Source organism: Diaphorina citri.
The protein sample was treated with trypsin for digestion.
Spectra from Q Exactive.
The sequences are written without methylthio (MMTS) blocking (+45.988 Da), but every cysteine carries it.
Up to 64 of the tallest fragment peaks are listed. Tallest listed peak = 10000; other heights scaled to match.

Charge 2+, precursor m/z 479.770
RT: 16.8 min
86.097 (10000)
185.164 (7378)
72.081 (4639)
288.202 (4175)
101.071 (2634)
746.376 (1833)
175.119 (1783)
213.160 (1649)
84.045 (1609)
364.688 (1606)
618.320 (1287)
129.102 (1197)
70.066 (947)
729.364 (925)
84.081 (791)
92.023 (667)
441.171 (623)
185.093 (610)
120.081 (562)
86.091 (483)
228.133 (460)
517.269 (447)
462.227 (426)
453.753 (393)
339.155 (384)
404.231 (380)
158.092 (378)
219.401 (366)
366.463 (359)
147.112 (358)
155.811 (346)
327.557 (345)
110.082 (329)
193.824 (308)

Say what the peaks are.
175.12 [y1 +R]; 288.20 [y2 +L]; 517.27 [y4 +ND]; 618.32 [y5 +T]; 746.38 [y6 +Q]; 213.16 [b2 +LV]; 158.09 [y1-NH3]; 364.69 [y6-H2O++]; 185.16 [a2]; 228.13 [internal VQ]; 72.08 [V immonium]; 84.05 [Q-NH3 immonium]; 86.10 [L/I immonium]; 101.07 [Q immonium]

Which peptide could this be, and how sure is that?
LVQTNDLR (confidence 0.99)

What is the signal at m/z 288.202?
The signal at m/z 288.202 is annotated y2: the last 2 residues (LR), charge 1+.

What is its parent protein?
Isocitrate dehydrogenase [NAD] subunit gamma, mitochondrial-like isoform X1 (LOC103516741, A0A1S4EKI7), residues 371 to 378.

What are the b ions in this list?
b2.

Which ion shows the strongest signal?
At m/z 86.097 the ion is L/I immonium, which denotes the immonium ion of leucine or isoleucine.